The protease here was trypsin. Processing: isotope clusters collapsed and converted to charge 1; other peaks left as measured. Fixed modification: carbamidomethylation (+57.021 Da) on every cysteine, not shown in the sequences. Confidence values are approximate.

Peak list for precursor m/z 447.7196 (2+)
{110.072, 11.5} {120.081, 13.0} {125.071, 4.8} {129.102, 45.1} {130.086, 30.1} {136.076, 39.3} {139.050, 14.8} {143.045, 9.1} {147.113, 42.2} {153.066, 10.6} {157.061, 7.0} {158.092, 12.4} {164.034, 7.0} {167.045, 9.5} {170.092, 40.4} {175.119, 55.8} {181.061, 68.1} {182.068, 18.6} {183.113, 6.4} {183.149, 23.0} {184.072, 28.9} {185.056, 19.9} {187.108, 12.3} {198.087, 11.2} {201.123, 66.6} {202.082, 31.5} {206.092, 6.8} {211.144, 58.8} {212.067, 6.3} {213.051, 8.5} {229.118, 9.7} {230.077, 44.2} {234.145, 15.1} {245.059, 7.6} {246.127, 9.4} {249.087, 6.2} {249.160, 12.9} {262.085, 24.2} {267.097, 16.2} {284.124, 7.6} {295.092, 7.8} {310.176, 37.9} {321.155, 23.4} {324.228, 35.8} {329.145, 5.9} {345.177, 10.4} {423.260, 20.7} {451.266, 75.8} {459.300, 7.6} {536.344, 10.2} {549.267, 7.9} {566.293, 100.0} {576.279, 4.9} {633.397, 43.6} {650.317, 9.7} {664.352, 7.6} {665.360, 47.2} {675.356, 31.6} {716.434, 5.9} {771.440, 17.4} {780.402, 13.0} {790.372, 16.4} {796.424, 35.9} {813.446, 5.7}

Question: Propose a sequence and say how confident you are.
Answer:
  NDVDLYR (very strong)

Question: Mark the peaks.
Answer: 136.076 is imm. Y, 158.092 is y1-NH3, 175.119 is y1, 202.082 is a2, 212.067 is b2-H2O, 213.051 is b2-NH3, 230.077 is b2, 321.155 is y2-NH3, 329.145 is b3, 451.266 is y3, 549.267 is y4-NH3, 566.293 is y4, 665.360 is y5

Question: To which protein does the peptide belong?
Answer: GMP reductase (LOC118277337, A0A9R0DRH2, Spodoptera frugiperda), residues 28 to 34; it is shared, with other genes numbering 2.

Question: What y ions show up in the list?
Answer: y1, y3, y4 and y5.